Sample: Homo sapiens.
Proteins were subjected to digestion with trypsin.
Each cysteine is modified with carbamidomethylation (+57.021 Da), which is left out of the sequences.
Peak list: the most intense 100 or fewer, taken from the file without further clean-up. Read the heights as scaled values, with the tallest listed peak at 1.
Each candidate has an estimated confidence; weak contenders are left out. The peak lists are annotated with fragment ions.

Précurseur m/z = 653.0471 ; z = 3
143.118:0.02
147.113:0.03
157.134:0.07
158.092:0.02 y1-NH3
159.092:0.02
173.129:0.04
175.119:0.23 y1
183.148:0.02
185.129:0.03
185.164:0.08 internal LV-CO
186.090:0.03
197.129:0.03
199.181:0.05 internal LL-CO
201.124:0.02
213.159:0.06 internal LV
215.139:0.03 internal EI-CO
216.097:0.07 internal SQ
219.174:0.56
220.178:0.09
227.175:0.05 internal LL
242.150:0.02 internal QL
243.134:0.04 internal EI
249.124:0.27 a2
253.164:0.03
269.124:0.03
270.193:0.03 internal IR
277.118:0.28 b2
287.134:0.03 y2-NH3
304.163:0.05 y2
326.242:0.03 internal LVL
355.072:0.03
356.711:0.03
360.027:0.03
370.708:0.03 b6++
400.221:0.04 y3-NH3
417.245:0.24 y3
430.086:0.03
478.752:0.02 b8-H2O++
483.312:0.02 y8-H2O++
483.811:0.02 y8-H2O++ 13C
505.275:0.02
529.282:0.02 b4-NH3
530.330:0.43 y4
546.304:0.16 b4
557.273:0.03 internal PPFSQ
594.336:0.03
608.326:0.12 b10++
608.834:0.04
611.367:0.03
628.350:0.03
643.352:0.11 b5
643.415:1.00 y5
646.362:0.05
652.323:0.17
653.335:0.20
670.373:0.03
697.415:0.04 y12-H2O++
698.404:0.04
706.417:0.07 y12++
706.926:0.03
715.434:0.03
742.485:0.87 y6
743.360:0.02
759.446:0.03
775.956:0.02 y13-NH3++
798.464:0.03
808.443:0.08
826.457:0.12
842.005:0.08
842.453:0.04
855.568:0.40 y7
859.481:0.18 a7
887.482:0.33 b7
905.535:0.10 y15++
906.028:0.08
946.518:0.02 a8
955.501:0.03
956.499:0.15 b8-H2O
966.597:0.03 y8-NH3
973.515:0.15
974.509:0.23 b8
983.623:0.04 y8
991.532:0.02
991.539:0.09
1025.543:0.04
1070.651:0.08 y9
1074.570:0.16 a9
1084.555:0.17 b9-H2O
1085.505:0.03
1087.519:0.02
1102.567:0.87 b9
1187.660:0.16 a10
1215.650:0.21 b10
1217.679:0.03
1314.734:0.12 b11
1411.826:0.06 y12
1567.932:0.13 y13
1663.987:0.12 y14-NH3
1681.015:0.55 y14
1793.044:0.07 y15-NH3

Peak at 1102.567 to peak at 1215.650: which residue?
The step is 113.083; leucine or isoleucine (L/I) has residue mass 113.084 and matches it.

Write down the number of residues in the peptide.
A total of 16 residues.

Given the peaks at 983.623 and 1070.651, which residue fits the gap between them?
The gap equals 87.028 and corresponds to serine (S), which has a residue mass of 87.032.

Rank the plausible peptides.
FEIRPPFSQLVLLLER
Reliability: almost certain